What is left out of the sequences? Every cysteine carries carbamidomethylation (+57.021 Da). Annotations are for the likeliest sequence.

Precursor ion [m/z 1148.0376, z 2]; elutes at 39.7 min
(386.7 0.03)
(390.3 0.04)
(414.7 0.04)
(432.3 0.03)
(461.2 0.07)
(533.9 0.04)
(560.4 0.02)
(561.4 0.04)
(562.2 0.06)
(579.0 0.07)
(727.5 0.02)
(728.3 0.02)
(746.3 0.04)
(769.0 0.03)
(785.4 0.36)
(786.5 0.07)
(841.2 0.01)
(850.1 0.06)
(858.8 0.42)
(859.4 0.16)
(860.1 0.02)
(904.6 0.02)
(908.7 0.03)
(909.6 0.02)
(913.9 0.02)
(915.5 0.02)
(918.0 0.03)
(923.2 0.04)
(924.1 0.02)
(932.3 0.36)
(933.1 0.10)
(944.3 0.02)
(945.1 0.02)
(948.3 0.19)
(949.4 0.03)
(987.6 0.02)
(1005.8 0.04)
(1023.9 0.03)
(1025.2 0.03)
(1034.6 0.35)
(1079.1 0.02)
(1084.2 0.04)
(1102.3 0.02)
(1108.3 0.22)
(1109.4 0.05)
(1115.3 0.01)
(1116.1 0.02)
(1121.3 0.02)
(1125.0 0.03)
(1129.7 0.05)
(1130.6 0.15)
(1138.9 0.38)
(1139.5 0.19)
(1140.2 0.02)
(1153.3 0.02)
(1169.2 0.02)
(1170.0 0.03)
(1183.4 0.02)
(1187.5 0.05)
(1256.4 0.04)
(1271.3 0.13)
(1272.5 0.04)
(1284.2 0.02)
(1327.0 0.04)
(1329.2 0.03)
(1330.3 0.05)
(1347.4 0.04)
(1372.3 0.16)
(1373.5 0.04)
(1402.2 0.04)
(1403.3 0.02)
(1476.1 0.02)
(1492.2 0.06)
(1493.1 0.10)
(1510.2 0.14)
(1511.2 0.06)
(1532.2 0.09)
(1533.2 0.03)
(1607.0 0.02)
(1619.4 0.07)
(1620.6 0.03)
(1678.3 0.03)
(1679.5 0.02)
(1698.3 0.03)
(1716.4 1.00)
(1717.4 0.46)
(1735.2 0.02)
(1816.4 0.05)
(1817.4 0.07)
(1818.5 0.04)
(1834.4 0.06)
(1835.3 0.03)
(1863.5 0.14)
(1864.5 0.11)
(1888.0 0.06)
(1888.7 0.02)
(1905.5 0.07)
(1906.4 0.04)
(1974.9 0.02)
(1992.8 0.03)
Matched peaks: {"579.0": "b5", "746.3": "b7-17", "785.4": "y8", "786.5": "y8 isotope", "858.8": "y15^2", "932.3": "y16^2", "948.3": "y9", "949.4": "y9 isotope", "1005.8": "y17^2", "1034.6": "y18^2", "1108.3": "y10", "1109.4": "y10 isotope", "1138.9": "prec-18^2", "1169.2": "b10-18", "1271.3": "y11", "1329.2": "b11-18", "1330.3": "b11-17", "1347.4": "b11", "1372.3": "y12", "1373.5": "y12 isotope", "1492.2": "b12-18", "1510.2": "b12", "1511.2": "b12 isotope", "1532.2": "y13", "1533.2": "y13 isotope", "1619.4": "y14", "1620.6": "y14 isotope", "1698.3": "y15-18", "1716.4": "y15", "1717.4": "y15 isotope", "1816.4": "b15-18", "1817.4": "b15-17", "1818.5": "b15-17 isotope", "1834.4": "b15", "1835.3": "b15 isotope", "1863.5": "y16", "1864.5": "y16 isotope", "1905.5": "b16", "1906.4": "b16 isotope"}
Potential peptides:
- QVGFFPSCTYCYPQVASVGK (very high, 99%)
Modifications: only the fixed ones | Explained intensity: 71% | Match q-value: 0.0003 | From protein: Dihydrolipoyl dehydrogenase (Amuc_1689, B2UM63) | Location: 339-358 | Protein's organism: Akkermansia muciniphila | Residues whose order the peaks leave open: Q1-V2, P13-V15, S17-K20

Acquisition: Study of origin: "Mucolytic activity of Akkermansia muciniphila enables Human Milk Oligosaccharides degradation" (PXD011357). Material from Akkermansia muciniphila ATCC BAA-835 was analysed. Sample conditions: strain: Muc T (ATCC BAA-835); material: cells; genotype: wild type; medium: basal medium with 0.5% purified mucin; time: 15 h. Enzyme: trypsin. The spectra come from LTQ Orbitrap, and fragmentation was by CID. MS2 resolution: low (0.5 m/z tolerance).